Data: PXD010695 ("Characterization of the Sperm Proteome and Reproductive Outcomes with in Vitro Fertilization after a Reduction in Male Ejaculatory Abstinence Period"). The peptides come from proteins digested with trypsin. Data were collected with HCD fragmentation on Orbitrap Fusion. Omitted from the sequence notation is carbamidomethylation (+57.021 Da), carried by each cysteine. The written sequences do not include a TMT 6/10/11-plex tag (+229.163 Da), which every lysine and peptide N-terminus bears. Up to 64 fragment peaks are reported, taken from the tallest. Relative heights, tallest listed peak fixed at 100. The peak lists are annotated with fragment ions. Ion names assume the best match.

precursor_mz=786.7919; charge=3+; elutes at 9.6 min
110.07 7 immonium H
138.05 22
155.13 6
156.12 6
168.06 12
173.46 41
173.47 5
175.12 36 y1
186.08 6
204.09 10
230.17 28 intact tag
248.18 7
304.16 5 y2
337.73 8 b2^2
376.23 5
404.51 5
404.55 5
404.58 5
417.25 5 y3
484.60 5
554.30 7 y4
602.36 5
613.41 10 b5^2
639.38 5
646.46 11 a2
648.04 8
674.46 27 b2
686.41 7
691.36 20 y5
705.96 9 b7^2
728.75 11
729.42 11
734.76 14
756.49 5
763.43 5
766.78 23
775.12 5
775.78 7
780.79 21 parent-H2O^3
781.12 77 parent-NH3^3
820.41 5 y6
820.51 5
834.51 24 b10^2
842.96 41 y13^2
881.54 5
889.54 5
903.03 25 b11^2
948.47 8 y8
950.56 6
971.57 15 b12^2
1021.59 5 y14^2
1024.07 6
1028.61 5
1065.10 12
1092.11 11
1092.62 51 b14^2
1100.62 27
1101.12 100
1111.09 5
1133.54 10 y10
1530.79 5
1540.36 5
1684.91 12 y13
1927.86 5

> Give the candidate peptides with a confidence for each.
SKPPKGQGAEHHLER
Match confidence: 0.99

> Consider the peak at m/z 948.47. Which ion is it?
m/z 948.47 is due to y8, that is, the last 8 residues (GAEHHLER), charge 1+.